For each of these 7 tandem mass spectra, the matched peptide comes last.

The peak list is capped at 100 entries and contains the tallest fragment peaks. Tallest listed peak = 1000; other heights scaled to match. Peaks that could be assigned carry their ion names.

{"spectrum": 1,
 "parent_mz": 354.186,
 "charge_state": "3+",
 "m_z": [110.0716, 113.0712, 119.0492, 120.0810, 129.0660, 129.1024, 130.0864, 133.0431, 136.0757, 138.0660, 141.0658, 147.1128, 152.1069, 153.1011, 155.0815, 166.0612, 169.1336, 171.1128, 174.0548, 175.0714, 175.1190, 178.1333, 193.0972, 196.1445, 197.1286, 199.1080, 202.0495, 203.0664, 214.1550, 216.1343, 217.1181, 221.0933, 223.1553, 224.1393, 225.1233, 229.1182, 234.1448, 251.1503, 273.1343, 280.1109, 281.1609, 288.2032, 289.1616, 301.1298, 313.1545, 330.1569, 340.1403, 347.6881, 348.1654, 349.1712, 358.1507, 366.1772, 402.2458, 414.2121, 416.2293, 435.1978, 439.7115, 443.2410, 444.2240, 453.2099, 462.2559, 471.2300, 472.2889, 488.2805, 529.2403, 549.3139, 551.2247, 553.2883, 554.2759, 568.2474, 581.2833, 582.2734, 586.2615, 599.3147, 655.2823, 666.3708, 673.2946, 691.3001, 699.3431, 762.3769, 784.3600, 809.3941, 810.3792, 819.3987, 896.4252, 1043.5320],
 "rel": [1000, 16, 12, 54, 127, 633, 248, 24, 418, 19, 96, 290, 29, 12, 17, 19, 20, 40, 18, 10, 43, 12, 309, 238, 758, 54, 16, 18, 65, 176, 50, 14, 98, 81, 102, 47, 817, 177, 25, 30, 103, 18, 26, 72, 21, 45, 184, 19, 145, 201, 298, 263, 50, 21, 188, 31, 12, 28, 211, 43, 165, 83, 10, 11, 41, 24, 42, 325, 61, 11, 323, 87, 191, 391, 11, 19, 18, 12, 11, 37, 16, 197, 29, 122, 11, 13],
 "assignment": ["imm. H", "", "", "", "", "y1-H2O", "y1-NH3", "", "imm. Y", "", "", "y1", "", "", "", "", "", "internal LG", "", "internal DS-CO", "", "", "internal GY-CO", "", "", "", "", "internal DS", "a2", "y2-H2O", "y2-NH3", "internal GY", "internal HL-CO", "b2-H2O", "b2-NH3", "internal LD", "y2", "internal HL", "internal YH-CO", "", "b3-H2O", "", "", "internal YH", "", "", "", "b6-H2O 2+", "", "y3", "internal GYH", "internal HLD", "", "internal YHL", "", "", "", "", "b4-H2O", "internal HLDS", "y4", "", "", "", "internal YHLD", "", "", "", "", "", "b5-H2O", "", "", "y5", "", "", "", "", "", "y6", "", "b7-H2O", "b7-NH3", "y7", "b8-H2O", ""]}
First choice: QLGYHLDSK
P(correct): 0.99
Alternative assignments: none found

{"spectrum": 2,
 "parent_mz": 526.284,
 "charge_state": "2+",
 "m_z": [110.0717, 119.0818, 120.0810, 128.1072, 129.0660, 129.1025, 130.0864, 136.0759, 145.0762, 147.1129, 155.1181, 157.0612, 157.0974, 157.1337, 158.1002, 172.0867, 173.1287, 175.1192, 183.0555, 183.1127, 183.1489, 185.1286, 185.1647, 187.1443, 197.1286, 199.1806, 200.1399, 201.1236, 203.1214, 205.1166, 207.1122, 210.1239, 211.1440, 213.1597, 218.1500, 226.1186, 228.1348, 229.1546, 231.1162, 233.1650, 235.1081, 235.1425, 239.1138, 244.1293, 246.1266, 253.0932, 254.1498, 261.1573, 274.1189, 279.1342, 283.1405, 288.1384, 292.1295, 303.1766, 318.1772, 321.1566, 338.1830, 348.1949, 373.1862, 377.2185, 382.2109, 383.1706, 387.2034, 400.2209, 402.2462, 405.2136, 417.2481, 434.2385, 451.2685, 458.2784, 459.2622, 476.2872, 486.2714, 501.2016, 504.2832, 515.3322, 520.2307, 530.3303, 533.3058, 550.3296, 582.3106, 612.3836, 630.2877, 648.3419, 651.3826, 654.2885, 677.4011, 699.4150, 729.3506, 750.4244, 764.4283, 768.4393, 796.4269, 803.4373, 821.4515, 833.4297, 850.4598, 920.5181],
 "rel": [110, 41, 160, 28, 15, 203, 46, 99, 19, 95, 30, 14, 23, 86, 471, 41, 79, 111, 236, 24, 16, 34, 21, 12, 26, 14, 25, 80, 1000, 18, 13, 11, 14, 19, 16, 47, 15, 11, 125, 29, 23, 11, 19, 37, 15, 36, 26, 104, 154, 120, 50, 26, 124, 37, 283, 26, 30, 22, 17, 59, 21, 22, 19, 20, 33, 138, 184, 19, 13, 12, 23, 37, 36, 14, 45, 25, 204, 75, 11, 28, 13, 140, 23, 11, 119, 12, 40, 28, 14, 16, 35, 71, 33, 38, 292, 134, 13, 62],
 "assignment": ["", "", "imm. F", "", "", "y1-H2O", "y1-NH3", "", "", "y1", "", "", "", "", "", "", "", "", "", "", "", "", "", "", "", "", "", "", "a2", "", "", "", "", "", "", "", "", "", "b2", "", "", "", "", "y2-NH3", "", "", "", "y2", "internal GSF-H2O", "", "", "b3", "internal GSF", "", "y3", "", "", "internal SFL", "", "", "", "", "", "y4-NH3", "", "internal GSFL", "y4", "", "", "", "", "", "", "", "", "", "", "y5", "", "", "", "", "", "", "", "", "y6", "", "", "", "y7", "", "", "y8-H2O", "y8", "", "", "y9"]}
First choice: MVGSFLVGNK
P(correct): 0.99
Alternative assignments: none found

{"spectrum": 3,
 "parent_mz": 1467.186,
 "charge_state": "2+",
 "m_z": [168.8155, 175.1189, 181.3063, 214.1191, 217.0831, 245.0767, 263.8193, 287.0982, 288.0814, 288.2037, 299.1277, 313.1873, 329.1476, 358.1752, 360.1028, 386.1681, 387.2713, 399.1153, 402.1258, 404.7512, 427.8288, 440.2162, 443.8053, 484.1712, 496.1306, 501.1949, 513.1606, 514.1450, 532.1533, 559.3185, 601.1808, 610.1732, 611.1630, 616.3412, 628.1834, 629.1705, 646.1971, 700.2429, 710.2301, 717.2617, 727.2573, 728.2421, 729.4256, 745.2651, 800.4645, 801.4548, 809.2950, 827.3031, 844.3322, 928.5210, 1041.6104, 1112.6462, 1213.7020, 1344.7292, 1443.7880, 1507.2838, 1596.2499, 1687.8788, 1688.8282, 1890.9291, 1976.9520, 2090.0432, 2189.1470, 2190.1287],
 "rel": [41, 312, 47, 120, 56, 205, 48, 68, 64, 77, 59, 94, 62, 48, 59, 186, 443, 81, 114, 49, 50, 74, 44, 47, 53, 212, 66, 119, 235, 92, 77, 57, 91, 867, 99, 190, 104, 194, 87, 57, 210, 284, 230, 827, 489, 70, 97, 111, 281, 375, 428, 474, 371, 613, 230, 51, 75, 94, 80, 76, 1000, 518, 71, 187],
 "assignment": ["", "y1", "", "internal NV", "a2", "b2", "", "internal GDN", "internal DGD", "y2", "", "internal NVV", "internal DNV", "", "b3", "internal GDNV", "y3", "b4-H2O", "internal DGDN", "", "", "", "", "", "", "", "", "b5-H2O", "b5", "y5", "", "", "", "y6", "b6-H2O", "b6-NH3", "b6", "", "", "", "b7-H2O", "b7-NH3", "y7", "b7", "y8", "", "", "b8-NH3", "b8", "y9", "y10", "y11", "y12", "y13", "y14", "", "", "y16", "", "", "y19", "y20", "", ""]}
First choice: DEDGDNVVISSDDEVMTALQALGGDVIR
P(correct): 0.99
Alternative assignments: none found

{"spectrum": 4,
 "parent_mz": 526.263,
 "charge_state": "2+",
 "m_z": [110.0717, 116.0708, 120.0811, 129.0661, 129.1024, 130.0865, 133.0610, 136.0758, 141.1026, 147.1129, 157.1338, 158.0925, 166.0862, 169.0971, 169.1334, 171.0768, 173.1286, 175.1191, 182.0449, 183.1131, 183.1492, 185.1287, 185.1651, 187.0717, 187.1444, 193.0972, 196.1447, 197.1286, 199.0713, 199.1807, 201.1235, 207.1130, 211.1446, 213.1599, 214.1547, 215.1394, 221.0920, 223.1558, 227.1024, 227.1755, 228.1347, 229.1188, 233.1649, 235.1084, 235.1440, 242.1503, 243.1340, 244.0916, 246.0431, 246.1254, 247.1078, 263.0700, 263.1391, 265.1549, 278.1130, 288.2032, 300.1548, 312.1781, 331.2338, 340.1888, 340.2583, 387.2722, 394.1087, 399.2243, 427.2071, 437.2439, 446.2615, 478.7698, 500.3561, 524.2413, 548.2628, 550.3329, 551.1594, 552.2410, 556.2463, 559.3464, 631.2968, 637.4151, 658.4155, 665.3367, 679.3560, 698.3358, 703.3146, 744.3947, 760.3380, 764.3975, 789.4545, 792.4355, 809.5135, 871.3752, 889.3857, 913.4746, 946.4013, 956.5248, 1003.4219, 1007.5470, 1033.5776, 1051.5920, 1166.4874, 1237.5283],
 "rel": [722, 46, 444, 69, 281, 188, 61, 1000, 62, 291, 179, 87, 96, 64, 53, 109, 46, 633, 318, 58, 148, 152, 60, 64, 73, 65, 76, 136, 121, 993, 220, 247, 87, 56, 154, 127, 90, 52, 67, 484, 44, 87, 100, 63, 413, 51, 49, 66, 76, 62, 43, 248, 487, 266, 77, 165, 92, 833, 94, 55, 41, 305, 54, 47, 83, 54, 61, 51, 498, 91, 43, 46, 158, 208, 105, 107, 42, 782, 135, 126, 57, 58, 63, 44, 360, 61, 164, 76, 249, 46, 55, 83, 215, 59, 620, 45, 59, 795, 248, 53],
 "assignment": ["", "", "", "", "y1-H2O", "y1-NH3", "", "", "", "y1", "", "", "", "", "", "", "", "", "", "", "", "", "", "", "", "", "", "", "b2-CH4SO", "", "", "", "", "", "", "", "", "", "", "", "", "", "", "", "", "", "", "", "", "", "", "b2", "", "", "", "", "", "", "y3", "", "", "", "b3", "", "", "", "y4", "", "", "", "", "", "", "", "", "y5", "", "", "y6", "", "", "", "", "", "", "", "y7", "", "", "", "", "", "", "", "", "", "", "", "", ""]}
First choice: DM(ox)MVLDALK
P(correct): 0.90
Alternative assignments: none found

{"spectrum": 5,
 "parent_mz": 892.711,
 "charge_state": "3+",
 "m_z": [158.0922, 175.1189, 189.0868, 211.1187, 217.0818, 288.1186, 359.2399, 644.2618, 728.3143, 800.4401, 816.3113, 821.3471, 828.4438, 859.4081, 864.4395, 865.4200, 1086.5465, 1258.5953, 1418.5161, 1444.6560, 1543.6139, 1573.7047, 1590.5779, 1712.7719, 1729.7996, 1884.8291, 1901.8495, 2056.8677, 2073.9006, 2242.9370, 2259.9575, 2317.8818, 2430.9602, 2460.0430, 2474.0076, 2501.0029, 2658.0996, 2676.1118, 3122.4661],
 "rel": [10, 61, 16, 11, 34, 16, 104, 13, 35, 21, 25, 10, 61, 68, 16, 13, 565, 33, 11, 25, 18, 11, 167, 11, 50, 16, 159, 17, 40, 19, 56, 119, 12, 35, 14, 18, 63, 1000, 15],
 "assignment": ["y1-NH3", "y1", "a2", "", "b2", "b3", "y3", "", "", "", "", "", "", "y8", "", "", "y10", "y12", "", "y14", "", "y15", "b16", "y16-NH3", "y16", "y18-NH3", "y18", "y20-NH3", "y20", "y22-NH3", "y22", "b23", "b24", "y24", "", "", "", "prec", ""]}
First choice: SEAEGEGDGDREGEGDARPC(cam)GADLAR
P(correct): 0.99
Alternative assignments: none found

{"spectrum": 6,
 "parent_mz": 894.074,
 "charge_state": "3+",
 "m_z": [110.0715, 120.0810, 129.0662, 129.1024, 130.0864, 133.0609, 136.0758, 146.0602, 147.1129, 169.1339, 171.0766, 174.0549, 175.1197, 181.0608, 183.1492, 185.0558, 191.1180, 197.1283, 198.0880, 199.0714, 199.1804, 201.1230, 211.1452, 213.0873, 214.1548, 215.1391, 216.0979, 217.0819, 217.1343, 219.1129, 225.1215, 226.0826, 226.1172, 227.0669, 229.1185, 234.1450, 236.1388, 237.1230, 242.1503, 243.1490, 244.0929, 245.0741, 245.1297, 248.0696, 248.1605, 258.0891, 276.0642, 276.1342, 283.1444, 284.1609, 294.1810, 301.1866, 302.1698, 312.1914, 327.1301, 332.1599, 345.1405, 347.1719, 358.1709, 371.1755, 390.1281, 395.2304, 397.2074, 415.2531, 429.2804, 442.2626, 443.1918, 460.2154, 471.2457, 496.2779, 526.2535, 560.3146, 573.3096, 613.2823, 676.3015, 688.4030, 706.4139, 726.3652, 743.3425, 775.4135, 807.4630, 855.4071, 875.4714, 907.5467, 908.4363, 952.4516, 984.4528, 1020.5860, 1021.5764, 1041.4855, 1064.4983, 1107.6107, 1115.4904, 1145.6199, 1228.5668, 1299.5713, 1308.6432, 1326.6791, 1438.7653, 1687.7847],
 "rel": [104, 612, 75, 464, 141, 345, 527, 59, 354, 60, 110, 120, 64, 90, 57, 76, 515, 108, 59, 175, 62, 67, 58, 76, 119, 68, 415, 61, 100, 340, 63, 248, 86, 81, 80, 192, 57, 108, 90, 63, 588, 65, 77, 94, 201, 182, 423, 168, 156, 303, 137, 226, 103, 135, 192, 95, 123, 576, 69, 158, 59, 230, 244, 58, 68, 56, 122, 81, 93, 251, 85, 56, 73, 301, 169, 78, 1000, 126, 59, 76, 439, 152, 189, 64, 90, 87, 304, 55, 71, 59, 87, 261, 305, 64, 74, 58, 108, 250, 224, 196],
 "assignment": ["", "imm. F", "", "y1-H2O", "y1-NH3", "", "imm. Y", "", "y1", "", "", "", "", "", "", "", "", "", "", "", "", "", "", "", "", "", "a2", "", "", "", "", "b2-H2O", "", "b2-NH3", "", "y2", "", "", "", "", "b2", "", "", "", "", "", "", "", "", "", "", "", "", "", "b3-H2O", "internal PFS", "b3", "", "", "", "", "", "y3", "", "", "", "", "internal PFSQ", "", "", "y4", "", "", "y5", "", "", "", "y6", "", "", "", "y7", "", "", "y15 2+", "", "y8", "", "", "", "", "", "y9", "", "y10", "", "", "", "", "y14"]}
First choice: NETYNENKPFSQLMEEISEYSK
P(correct): 0.99
Alternative assignments: none found

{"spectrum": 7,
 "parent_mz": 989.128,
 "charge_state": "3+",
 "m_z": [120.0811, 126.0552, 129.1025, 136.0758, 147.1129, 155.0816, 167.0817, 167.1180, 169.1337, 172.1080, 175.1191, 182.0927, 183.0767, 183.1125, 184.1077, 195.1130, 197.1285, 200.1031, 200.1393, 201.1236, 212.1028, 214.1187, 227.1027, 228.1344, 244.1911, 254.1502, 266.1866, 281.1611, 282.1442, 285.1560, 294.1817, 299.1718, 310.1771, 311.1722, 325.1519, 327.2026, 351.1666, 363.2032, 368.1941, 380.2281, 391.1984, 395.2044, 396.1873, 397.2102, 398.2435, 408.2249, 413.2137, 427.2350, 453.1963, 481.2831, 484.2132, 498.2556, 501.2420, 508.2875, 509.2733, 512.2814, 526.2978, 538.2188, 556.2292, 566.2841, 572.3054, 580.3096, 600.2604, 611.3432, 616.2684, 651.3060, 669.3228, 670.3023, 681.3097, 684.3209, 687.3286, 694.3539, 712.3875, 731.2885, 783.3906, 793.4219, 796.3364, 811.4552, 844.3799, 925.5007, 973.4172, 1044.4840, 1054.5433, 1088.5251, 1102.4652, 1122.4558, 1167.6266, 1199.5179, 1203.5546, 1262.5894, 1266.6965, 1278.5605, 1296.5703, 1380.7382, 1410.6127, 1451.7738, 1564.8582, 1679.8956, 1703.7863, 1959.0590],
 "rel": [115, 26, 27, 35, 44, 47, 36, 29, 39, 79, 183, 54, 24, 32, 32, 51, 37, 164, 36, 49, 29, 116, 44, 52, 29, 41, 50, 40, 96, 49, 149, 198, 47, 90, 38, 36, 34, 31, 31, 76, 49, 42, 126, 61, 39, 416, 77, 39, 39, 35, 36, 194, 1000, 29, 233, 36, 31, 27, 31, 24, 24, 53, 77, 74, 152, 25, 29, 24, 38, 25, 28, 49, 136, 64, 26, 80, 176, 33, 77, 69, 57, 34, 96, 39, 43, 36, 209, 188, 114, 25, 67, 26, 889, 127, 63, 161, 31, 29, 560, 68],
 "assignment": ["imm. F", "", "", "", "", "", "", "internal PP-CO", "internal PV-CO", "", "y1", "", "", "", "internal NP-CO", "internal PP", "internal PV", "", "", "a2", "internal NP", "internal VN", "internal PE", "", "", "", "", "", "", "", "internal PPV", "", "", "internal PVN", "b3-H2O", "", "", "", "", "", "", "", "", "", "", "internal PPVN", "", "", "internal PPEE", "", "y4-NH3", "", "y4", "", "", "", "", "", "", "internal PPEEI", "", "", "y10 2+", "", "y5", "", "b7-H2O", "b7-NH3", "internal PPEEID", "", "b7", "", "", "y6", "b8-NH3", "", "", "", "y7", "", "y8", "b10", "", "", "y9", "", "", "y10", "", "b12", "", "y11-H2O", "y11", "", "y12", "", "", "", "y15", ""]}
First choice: EVNSGSLLEDFAPPVNPPEEIDDPNDR
P(correct): 0.99
Alternative assignments: none found

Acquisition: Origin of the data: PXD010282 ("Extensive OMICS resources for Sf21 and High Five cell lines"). The study's record names Spodoptera frugiperda and Trichoplusia ni. Peptides were generated by digestion with trypsin. These are deconvoluted peaks, so an ion of higher charge, the precursor included, can appear at its 1+ m/z.